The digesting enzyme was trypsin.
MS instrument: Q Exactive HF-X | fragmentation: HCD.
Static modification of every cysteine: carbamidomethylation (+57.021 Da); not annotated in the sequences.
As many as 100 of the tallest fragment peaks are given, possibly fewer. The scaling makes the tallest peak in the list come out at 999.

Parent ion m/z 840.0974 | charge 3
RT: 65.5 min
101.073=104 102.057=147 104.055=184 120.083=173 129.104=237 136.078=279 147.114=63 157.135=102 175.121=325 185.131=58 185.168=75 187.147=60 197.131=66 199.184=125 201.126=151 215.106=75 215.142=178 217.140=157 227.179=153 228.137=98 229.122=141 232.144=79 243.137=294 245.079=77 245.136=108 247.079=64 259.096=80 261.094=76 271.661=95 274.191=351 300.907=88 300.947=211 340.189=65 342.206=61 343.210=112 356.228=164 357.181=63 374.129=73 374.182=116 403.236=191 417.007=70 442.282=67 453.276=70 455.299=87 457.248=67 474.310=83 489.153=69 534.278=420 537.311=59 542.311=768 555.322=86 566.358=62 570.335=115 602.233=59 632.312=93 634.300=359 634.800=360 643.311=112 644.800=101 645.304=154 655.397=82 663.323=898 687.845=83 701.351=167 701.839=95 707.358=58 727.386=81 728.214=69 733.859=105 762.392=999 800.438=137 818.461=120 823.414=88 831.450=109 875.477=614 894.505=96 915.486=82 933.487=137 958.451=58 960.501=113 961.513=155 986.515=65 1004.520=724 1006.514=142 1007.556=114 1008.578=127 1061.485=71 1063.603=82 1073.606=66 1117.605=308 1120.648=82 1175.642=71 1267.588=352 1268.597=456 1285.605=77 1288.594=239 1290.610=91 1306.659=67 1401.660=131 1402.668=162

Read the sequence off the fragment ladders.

Neutral mass 2517.270 Da (precursor m/z 840.0974, 3+).

Stepping through the y ions from the C-terminus, beginning from water plus a proton (19.018):
y1 175.121: +156.103 = R
y2 274.191: +99.070 = V
y3 403.236: +129.045 = E
y4 534.278: +131.042 = M
y5 663.323: +129.045 = E
y6 762.392: +99.069 = V
y7 875.477: +113.085 = L/I
y8 1004.520: +129.043 = E
y9 1117.605: +113.085 = L/I
Spacing between the final y ion and MH+: 1400.67 = a gap, not read here

b series read N-terminus first; origin at a proton (1.007):
b2 228.137: +227.130 = a gap (could be A + R, or L/I + N, or Q + V, in either order)
b3 356.228: +128.091 = K
b4 455.299: +99.071 = V
b5 570.335: +115.036 = D
b7 800.438: +230.103 = a gap (could be E + T, or M + V, in either order)
b ion 1288.594: +488.156 = a gap, not read here
b ion 1401.660: +113.066 = L/I

Partial sequence: <gap 227.130>KVD<gap 230.103><gap 488.156>LLELVEMEVR. L stands for leucine or isoleucine, which have the same mass.

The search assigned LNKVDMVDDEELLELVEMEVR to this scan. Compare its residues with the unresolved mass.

227.130 Da is LN, whose residues add up to 227.127.
230.103 Da is MV, whose residues add up to 230.109.
488.156 Da is DDEE, whose residues add up to 488.139.
Calculated mass 2517.234 Da; observed 2517.270 Da.

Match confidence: near certain, 99%
Ions assigned: immonium E at 102.06, immonium M at 104.06, y(1) at 175.12, b(2) at 228.14, y(2) at 274.19, internal ELV at 342.21, b(3) at 356.23, y(3) at 403.24, b(4) at 455.30, internal NKVD at 457.25, internal DDEE at 489.15, y(4) at 534.28, b(5) at 570.34, b(11)++ at 644.80, y(5)-H2O at 645.30, y(5) at 663.32, y(6) at 762.39, b(7) at 800.44, y(7) at 875.48, y(8)-H2O at 986.52, y(8) at 1004.52, y(9) at 1117.61, b(11) at 1288.59, b(12) at 1401.66, b(12) M+1 at 1402.67